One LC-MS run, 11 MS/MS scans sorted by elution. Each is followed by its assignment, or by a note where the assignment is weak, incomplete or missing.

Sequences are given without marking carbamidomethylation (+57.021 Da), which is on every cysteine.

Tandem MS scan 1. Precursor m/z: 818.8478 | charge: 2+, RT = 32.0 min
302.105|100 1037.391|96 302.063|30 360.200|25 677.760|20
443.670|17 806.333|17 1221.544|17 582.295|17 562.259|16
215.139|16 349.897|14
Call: ELSNGVCADESN[+0.9840]GQR - 90%
Chemical formula: C62H101N21O29S
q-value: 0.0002
Order taken from the database: E1-V6, C7-A8, D9-E10, S11-N12, G13-R15
Fragment ions:
mz,ion
215.139,a2
360.200,y3
562.259,y5
582.295,b6-H2O
806.333,y7
1037.391,y9

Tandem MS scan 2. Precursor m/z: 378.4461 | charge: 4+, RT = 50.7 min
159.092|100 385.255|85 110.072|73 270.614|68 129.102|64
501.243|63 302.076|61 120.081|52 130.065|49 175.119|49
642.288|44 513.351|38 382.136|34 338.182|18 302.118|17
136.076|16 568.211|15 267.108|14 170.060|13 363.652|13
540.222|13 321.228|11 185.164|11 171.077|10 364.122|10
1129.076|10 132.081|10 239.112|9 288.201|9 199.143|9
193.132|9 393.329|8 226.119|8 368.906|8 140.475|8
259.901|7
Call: HEDWWDKKPLR isolated at M+1 - 99%
Chemical formula: C70H100N20O18
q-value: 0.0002
Order taken from the database: H1-E2, W5-D6
Fragment ions:
mz,ion
110.072,immonium H
159.092,immonium W
175.119,y1
193.132,y3++
239.112,a2
267.108,b2
288.201,y2
321.228,y5++
364.122,b3-H2O
382.136,b3
385.255,y3
513.351,y4
540.222,a4
568.211,b4

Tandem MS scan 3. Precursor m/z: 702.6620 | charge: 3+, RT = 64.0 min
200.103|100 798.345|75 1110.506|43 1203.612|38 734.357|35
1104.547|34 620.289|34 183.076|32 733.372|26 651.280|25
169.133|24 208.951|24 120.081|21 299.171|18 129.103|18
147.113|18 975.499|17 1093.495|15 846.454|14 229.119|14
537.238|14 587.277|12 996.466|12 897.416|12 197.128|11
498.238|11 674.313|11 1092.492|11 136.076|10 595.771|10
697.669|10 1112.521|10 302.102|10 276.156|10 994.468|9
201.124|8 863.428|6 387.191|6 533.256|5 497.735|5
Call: EETIHGTLDNPVFNGDM[+15.9949]AK isolated at M+2 - 90%
Chemical formula: C89H138N24O33S
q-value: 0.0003
Order taken from the database: E1-D9, G15-A18
Fragment ions:
mz,ion
120.081,immonium F
129.103,y1-H2O
147.113,y1
201.124,y2-NH3
387.191,int GTLD
497.735,y9++
498.238,y9++ iso1
537.238,y5
587.277,y6-CH4SO
595.771,b11-NH3++
651.280,y6
798.345,y7
863.428,b8-H2O
897.416,y8
994.468,y9
996.466,b9
1092.492,b10-H2O
1093.495,b10-NH3
1110.506,b10

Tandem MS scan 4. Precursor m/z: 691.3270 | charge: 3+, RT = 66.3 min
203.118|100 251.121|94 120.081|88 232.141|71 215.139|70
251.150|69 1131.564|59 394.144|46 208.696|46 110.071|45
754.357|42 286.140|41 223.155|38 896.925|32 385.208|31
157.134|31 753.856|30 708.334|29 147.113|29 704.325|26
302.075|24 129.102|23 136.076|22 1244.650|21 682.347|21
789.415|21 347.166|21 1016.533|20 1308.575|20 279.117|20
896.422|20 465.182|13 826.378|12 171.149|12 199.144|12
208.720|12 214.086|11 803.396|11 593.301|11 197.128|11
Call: FMDAVVVEDENTGKDCIK isolated at M+2 - 90%
Chemical formula: C87H140N22O32S2
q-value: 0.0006
Order taken from the database: F1-M2, E8-I17
Fragment ions:
mz,ion
120.081,immonium F
129.102,y1-H2O
147.113,y1
251.121,a2
279.117,b2
286.140,int DAV
385.208,int DAVV
394.144,b3
465.182,b4
704.325,y12++
753.856,y13++
754.357,y13++ iso1
803.396,y14++
896.422,y16++
896.925,y16++ iso1
1308.575,y11

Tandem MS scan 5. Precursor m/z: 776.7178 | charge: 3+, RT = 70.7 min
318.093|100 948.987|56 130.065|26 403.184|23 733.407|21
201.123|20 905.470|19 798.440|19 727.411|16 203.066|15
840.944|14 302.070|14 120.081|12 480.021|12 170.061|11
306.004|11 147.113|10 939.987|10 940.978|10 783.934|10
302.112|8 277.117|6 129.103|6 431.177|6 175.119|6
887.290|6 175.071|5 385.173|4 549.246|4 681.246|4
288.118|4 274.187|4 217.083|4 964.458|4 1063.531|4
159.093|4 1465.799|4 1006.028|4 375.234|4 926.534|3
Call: SDDISENTPVDEVKAPNVLER isolated at M+1 - 99%
Chemical formula: C97H159N27O39
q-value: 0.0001
Order taken from the database: S1-D2, P9-V13, P16-E20
Fragment ions:
mz,ion
175.071,a2
175.119,y1
201.123,int IS
203.066,b2
217.083,int SE
318.093,b3
403.184,a4
431.177,b4
727.411,y6
733.407,y13++
783.934,y14++
798.440,y7
840.944,y15++
905.470,y16++
926.534,y8
939.987,y17-H2O++
948.987,y17++
1465.799,y13

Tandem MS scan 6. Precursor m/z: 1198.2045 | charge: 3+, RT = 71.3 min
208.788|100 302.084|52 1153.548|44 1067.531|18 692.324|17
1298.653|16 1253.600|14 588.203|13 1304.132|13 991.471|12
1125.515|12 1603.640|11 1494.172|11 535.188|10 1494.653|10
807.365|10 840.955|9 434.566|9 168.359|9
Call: EASGNM[+15.9949]ESYTSIGDTEQGTYRPPIALDGEGNTSK isolated at M+1 - 55% / something unlisted - 45%
Fragment ions:
mz,ion
588.203,b6-H2O
692.324,y7
991.471,y10
1067.531,y20++
1153.548,y22++
1253.600,y24++
1298.653,y13
1304.132,y25++

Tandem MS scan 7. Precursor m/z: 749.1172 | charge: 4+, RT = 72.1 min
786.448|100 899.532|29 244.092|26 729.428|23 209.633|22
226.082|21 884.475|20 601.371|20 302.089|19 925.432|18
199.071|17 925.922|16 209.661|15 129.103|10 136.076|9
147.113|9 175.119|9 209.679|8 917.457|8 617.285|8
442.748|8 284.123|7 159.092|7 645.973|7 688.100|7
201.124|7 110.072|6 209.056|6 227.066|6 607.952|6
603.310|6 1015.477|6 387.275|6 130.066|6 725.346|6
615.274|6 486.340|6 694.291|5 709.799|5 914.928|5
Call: ENPPESCQEHEDIKQSALIGGADVVLR isolated at M+2 - 85% / something unlisted - 15%
Chemical formula: C125H203N37O46S
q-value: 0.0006
Order taken from the database: E1-N2, P3-L18, G21-A22, V25-L26
Fragment ions:
mz,ion
110.072,immonium H
175.119,y1
226.082,b2-H2O
227.066,b2-NH3
244.092,b2
387.275,y3
486.340,y4
601.371,y5
729.428,y7
786.448,y8
899.532,y9

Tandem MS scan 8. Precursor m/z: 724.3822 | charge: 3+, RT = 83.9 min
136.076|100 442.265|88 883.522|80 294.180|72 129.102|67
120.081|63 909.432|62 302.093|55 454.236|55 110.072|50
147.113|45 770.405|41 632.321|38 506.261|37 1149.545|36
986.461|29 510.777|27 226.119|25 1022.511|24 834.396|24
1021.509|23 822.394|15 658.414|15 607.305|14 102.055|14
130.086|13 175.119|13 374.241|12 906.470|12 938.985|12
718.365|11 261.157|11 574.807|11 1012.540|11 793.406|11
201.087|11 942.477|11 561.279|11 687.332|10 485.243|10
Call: EREELIHLQDISVTPDFK isolated at M+2 - 99%
Chemical formula: C96H153N25O32
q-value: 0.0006
Order taken from the database: E1-R2, E3-I6, S12-V13, P15-D16
Fragment ions:
mz,ion
102.055,a1
110.072,immonium H
120.081,immonium F
129.102,y1-H2O
130.086,y1-NH3
147.113,y1
294.180,y2
454.236,b7++
506.261,y4
510.777,b8++
574.807,b9++
607.305,y5
632.321,b10++
770.405,b6
793.406,y7
942.477,y16++
1021.509,y9
1022.511,y9 iso1

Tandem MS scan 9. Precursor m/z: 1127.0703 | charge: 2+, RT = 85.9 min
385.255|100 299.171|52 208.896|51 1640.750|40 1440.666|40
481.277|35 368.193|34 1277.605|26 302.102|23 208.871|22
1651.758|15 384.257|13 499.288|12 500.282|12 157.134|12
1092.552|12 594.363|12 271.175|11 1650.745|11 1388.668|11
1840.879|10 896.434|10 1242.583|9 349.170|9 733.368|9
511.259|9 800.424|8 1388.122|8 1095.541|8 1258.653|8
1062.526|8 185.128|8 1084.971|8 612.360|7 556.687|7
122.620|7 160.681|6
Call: AGGLISIAEYGQEYGKDDPIR isolated at M+1 - 99%
Chemical formula: C99H154N26O34
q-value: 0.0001
Order taken from the database: A1-G2, G3-L4, A8-E9, G11-Q12, E13-Y14, G15-D17, P19-R21
Fragment ions:
mz,ion
157.134,int IA-CO
185.128,int IA
271.175,y2-NH3
299.171,b4
385.255,y3
481.277,b6-H2O
499.288,b6
500.282,y4
594.363,b7-H2O
612.360,b7
800.424,y7
1062.526,y19++
1092.552,y9
1277.605,y11
1440.666,y12
1640.750,y14
1840.879,y16

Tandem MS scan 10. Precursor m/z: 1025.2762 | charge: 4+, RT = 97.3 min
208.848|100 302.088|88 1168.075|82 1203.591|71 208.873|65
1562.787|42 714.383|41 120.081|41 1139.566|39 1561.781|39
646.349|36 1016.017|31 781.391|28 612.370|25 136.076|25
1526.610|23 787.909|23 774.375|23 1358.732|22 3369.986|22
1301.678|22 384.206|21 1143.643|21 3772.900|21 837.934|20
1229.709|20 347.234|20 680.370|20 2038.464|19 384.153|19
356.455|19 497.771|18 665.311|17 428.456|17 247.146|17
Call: KGEIAIETSTLSAGSFVAGPLYDDIPYATEASKPGYHIK isolated at M+1 - 90%
Chemical formula: C186H286N44O60
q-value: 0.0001
Order taken from the database: K1-I6, E7-L11, S12-A13, S15-V17, P20-D24, P26-K33, P34-K39
Fragment ions:
mz,ion
120.081,immonium F
136.076,immonium Y
612.370,b6
714.383,y6
781.391,y14++
787.909,b16-H2O++
837.934,y15++
1139.566,y20++
1143.643,b11
1168.075,y21++
1203.591,y22++
1301.678,b13
1358.732,b14
1561.781,y14
1562.787,y14 iso1

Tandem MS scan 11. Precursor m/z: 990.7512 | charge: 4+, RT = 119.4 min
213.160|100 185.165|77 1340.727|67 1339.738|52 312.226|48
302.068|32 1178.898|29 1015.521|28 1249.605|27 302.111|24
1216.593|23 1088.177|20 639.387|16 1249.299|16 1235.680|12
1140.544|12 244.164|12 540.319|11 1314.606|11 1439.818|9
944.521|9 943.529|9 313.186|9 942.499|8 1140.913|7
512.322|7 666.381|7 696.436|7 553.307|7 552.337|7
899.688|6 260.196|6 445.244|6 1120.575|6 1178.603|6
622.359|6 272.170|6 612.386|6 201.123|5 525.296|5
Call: VLVLDGVIQLTERDECAYQEM[+15.9949]ITHLPLCSISNPK isolated at M+2 - 55% / something unlisted - 45%
Fragment ions:
mz,ion
185.165,a2
201.123,int SI
213.160,b2
244.164,y2
312.226,b3
445.244,y4
540.319,y5-H2O
696.436,b7
1015.521,y9
1088.177,y27+++
1249.299,y32+++

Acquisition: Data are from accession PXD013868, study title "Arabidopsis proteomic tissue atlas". Sampled organism(s): Arabidopsis thaliana. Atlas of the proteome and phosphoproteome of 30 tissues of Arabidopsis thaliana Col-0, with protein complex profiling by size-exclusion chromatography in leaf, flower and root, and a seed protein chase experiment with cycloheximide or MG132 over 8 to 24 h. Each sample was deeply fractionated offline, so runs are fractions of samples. Sample conditions: strain: Columbia-0; genotype: wild type. The protease here was trypsin. Instrument and fragmentation method: Q Exactive HF, HCD.